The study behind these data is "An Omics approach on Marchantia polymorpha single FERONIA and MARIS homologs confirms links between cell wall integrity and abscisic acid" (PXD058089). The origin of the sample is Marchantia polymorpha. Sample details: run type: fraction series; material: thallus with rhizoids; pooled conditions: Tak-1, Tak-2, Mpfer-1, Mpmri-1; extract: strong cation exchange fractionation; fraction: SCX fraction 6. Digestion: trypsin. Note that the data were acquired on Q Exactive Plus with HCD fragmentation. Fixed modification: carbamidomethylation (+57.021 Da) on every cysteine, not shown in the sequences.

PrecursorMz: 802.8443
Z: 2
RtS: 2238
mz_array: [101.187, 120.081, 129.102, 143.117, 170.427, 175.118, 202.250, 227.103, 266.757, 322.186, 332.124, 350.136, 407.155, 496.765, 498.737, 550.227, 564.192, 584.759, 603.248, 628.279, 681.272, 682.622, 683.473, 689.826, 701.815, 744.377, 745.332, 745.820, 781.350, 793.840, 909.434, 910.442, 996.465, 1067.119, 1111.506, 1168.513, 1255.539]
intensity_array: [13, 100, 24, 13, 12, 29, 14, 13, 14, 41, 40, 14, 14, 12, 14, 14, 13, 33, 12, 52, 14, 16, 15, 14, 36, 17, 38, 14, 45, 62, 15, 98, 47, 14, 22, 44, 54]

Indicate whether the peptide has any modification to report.
The answer is no.

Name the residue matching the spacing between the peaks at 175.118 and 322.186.
Spacing 147.068 -> phenylalanine (F), residue mass 147.068.

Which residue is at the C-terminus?
Arginine (R).

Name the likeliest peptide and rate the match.
DSFSGDSKNESEFR
Confidence: 99%

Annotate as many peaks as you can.
ion	m/z
y1+ +R	175.118
y2+ +F	322.186
y6+	781.350
y7+ +K	909.434
y8+ +S	996.465
y8++	498.737
y9+ +D	1111.506
y10+ +G	1168.513
y10++	584.759
y11+ +S	1255.539
y11++	628.279
y12++ +F	701.815
y13++ +S	745.332
b3+ +DSF	350.136
b3-H2O+	332.124
precursor-H2O++	793.840
int FSGD	407.155
immonium F	120.081

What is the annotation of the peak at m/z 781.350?
It is y6+ at m/z 781.350: the last 6 residues (NESEFR), charge 1+.

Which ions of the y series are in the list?
y1, y2, y6, y7, y8, y9, y10, y11, y12 and y13.